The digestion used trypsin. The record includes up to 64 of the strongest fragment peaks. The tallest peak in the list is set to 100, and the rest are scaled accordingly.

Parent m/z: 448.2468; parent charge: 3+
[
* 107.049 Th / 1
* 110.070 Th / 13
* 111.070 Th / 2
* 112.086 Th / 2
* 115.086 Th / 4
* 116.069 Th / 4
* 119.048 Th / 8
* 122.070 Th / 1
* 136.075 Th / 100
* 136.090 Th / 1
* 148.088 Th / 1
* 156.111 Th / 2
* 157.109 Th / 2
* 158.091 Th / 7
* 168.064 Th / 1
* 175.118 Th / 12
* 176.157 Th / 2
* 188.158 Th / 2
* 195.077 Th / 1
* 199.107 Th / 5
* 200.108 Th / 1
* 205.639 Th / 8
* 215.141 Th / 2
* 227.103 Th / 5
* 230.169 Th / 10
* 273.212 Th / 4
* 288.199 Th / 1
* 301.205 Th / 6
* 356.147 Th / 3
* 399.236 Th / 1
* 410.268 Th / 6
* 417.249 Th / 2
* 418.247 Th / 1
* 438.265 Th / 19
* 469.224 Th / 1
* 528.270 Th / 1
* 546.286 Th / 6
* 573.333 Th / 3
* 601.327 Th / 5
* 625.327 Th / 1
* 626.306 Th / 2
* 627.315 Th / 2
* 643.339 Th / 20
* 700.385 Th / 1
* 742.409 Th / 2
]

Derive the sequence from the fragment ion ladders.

The neutral mass is 1341.719 Da for the 3+ precursor at m/z 448.2468.

y series | from C-terminus | start H2O + H+ (19.018):
y1 175.118: +156.100 = R
y2 288.199: +113.081 = L/I
y3 417.249: +129.050 = E
y4 546.286: +129.037 = E
y5 643.339: +97.053 = P
y6 742.409: +99.070 = V
Whole peptide (MH+) minus the last y ion: 600.32 = a gap (residues unknown)

b ions, from the N-terminus, starting at a proton (1.007):
b1 301.205: +300.198 = A with the terminal +229.16
b2 438.265: +137.060 = H
b3 601.327: +163.062 = Y
b4 700.385: +99.058 = V

The peptide comes out as (tmt)-AHYVPEELR, calculated mass 1341.724 Da. These steps cannot tell L from I.

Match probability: 99%
Fragment matches: Imm-Y (136.075), y_5 (643.339), b_2 (438.265), Imm-H (110.070), y_1 (175.118), cleaved tag (230.169), y_1-NH3 (158.091), y_4 (546.286), b_1 (301.205), a_2 (410.268), int(PE) (227.103), b_3 (601.327), int(PE-CO) (199.107), a_1 (273.212), a_3 (573.333), y_5-NH3 (626.306), y_1-H2O (157.109), y_6 (742.409), Imm-R-NH3 (112.086), y_3 (417.249), y_2 (288.199), y_5-H2O (625.327), int(PEEL) (469.224), y_2-NH3++ (136.090), b_7++ (528.270), b_5++ (399.236), b_4 (700.385), int(PE-CO) 13C (200.108)